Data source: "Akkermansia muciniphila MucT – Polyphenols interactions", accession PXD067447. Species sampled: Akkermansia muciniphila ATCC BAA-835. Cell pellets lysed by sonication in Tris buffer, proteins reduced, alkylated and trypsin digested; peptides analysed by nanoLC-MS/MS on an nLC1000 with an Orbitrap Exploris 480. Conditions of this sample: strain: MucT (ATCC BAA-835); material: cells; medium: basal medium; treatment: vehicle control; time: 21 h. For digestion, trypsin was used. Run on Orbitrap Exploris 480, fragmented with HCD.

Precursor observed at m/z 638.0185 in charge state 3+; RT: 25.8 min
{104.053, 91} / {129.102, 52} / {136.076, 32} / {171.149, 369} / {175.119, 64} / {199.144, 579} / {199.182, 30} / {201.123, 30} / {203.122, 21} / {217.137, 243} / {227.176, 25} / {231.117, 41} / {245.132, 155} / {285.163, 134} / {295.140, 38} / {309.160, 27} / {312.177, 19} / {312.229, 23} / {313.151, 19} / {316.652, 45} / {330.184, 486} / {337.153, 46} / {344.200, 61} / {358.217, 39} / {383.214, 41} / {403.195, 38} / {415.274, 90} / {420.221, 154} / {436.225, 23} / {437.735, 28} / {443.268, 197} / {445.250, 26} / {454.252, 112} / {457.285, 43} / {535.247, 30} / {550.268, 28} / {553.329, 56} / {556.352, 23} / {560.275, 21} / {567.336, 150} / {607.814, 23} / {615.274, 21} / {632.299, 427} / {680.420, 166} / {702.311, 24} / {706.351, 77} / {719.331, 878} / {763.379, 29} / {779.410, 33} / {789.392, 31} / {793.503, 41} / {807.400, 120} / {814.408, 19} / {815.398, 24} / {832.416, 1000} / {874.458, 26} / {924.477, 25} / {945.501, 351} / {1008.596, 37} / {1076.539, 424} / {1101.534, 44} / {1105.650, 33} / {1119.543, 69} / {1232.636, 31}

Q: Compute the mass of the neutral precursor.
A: M = (m/z − 1.00728) × 3 = 1911.034 Da.

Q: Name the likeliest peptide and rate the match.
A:
- SRGIYETPGGTILLAAHR (firm)

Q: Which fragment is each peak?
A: [(136.076, "Imm-Y"), (175.119, "y1"), (312.177, "y2"), (383.214, "y3"), (454.252, "y4"), (553.329, "y11(2+)"), (560.275, "b11(2+)"), (567.336, "y5"), (607.814, "b12-H2O(2+)"), (680.420, "y6"), (706.351, "b6"), (779.410, "a7"), (789.392, "b7-H2O"), (793.503, "y7"), (807.400, "b7"), (1008.596, "y10"), (1101.534, "b11-H2O"), (1105.650, "y11"), (1119.543, "b11"), (1232.636, "b12")]
Likely co-fragmented peptide: VVMIISPDSTGR, 2+, precursor 637.84. Ions: b2 199.144, b3 330.184, y4 420.221, b4 443.268, y5 535.247, b5 556.352, y6 632.299, y7 719.331, y8 832.416, y9 945.501, y10 1076.539